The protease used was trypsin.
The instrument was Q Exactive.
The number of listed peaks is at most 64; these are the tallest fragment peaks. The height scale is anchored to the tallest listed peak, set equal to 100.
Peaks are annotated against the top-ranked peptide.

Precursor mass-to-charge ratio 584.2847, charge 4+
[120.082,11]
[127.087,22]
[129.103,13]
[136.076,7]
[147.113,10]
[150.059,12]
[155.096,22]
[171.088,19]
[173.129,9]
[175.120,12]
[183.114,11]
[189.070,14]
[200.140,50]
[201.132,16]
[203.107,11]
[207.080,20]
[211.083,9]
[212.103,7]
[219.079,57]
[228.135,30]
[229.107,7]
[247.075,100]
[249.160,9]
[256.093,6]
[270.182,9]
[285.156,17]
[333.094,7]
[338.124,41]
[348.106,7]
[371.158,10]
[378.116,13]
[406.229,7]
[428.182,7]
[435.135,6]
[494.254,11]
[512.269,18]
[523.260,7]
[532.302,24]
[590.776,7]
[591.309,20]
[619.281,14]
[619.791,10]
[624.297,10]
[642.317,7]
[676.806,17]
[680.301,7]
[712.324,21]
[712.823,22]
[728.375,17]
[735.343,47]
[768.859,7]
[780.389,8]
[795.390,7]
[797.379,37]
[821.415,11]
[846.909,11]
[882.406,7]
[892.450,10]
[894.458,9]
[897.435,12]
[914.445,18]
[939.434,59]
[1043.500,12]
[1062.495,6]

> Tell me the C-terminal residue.
Lysine, written K.

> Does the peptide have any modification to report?
No, none to report.

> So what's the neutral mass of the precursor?
2333.110 Da [(m/z − 1.00728) × 4].

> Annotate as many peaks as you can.
- 147.11: y1 +K
- 406.23: y4 +STA
- 591.31: y7 +GGA
- 728.38: y8 +H
- 914.45: y9 +W
- 1043.50: y10 +E
- 590.78: y11++ +H
- 619.28: y12++ +G
- 676.81: y13++ +D
- 712.32: y14++ +A
- 768.86: y15++ +L
- 797.38: y16++ +G
- 846.91: y17++ +V
- 897.44: y18++ +T
- 212.10: b3 +GPG
- 428.18: b5 +TD
- 642.32: b7 +LT
- 129.10: y1-H2O
- 200.14: y2-H2O
- 523.26: b6-H2O
- 624.30: b7-H2O
- 780.39: b9-H2O
- 127.09: a2
- 270.18: VGL internal
- 371.16: PGTD internal
- 712.82: y14++ 13C

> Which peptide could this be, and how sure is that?
* GPGTDLTVGLADGHEWHGGASTAK (99%)

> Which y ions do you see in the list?
y1, y4, y7, y8, y9, y10, y11, y12, y13, y14, y15, y16, y17 and y18.